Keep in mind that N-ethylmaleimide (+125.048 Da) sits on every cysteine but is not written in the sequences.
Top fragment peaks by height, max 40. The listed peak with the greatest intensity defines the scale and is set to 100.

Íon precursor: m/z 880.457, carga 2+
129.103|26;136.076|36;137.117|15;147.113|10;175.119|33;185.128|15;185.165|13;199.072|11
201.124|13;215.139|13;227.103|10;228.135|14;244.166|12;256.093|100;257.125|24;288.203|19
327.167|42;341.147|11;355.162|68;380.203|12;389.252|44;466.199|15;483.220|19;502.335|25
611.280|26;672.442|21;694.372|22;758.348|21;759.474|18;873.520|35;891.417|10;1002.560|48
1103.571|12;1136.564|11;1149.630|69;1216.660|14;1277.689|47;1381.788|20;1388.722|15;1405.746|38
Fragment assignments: 175.119 -> y1, 288.203 -> y2, 389.252 -> y3, 502.335 -> y4, 672.442 -> y6, 759.474 -> y7, 873.520 -> y8, 1002.560 -> y9, 1149.630 -> y10, 1277.689 -> y11, 1405.746 -> y12, 199.072 -> b2, 256.093 -> b3, 355.162 -> b4, 483.220 -> b5, 611.280 -> b6, 758.348 -> b7, 1388.722 -> y12-NH3, 694.372 -> y12-H2O++, 466.199 -> b5-NH3, 327.167 -> a4, 215.139 -> internal LT, 228.135 -> internal VQ, 257.125 -> internal QQ
Putative IDs:
1. (+26.02)-DGGVQQFENSGLLTLR | fairly high, 85%
2. something else | very low, 15%
Calculated monoisotopic mass: 1758.8901 Da; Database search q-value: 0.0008; Measured neutral mass: 1758.899 Da; Residues the ladder does not order: D1-G2, G11-L12

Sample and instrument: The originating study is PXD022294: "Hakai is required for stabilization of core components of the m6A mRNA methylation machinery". In terms of species, the sample is from Drosophila melanogaster. Experimental condition: strain: S2R+; material: cells; silac mix: Hakai knockdown (heavy) vs lacZ control knockdown (light), forward. Digest: trypsin. The measurements used Q Exactive Plus as the mass spectrometer and HCD for fragmentation.